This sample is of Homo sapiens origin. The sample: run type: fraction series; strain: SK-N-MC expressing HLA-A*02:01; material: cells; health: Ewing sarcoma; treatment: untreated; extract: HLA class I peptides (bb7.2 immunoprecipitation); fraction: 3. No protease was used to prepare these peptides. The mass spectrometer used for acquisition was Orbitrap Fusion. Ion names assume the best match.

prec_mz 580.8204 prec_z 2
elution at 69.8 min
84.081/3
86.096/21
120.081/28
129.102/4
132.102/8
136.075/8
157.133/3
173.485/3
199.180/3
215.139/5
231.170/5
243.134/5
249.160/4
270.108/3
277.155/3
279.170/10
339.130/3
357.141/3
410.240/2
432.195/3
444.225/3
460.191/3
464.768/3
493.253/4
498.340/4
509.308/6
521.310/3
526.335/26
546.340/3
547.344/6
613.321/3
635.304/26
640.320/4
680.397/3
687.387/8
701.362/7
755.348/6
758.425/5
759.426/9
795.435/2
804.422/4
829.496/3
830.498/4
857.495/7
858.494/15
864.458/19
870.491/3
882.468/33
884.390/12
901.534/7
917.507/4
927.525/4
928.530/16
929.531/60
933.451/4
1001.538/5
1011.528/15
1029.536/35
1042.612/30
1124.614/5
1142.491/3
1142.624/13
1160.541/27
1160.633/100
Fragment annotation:
1160.633 prec
1029.536 b10
882.468 b9
120.081 imm. F
635.304 y6
526.335 b5
86.096 imm. L/I
864.458 b9-H2O
1011.528 b10-H2O
279.170 y2
132.102 y1
509.308 b5-NH3
1001.538 a10
498.340 a5
84.081 imm. K-NH3
270.108 int(PDG)
357.141 int(PDGS)
410.240 b4-NH3
795.435 b8
Proposed peptides: {"KLANVPDGSFL": "fairly high, 90%"}
Mass error: +2.2 ppm | Cleavages seen: 4 of 10 | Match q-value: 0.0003 | Source protein: Suppressor of cytokine signaling 6 (SOCS6, O14544) | Neutral mass: 1159.626 Da
Looks chimeric with: YLEDFGGGRF [z=2] - b2 277.155, y5 493.253, y6 640.320, y7 755.348, y8 884.390